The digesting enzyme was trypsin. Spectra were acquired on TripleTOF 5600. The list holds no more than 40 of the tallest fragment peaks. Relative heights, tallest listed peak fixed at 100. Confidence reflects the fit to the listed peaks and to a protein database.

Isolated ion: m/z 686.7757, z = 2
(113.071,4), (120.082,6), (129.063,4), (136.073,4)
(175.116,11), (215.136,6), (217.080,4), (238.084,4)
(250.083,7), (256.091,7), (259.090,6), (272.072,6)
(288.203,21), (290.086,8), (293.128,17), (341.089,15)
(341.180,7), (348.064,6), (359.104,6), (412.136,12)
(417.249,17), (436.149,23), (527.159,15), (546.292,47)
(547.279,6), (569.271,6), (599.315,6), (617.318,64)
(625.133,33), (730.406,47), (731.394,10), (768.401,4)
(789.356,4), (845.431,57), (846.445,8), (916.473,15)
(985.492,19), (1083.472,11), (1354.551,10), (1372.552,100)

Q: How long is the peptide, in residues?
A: Residue count: 11.

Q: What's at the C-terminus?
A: That is arginine (R).

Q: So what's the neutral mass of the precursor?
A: 1371.537 Da, i.e. (m/z − 1.00728) × 2.

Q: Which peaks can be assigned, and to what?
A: precursor 1372.552; y5 617.318; y7 845.431; y4 546.292; y6 730.406; b5-H2O 625.133; y2 288.203; y9-H3PO4 985.492; y3 417.249; y8 916.473; y1 175.116; y9 1083.472; b2 290.086; y5-H2O 599.315; int(EE) 259.090; b2-H2O 272.072; b3-H3PO4 359.104

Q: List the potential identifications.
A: EC(cam)S(ph)ADLAEELR [confident, 99%]

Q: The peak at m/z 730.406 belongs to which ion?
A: It is y6 at m/z 730.406: the last 6 residues (LAEELR), charge 1+.

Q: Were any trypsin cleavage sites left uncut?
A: None present.

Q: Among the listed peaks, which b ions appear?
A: b2.

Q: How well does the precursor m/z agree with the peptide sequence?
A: The computed m/z is 686.7762; the error is therefore -0.7 ppm.